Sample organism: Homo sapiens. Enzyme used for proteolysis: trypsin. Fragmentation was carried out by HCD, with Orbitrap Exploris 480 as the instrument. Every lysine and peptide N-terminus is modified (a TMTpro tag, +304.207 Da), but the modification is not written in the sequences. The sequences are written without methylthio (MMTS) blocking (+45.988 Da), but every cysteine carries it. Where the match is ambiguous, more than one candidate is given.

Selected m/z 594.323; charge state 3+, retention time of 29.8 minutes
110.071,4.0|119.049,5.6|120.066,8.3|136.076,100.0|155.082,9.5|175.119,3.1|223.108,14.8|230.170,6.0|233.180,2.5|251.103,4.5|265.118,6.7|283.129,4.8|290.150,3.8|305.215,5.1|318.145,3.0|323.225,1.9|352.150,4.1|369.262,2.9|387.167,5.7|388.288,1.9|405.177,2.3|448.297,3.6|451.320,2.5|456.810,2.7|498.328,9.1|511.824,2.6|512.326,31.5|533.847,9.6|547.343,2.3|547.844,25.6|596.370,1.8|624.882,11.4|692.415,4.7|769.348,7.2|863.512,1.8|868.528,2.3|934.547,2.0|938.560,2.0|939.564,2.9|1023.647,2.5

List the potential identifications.
KTGQAPGYSYT
Confidence: very strong, 99%
Alternative assignments: none

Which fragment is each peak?
| m/z | ion |
|---|---|
| 120.066 | y1+ |
| 283.129 | y2+ |
| 369.262 | b1++ |
| 448.297 | b3++ |
| 1023.647 | b4+ |
| 512.326 | b4++ |
| 547.844 | b5++ |
| 596.370 | b6++ |
| 624.882 | b7++ |
| 265.118 | y2-H2O+ |
| 352.150 | y3-H2O+ |
| 155.082 | internal PG |
| 223.108 | internal YS-CO |
| 251.103 | internal YS |
| 318.145 | internal PGY |
| 405.177 | internal PGYS |
| 136.076 | immonium Y |
| 305.215 | whole tag |

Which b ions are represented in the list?
b1, b3, b4, b5, b6 and b7.

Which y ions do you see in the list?
y1 and y2.

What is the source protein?
Cytochrome c (CYCS, P99999), residues 40 to 50.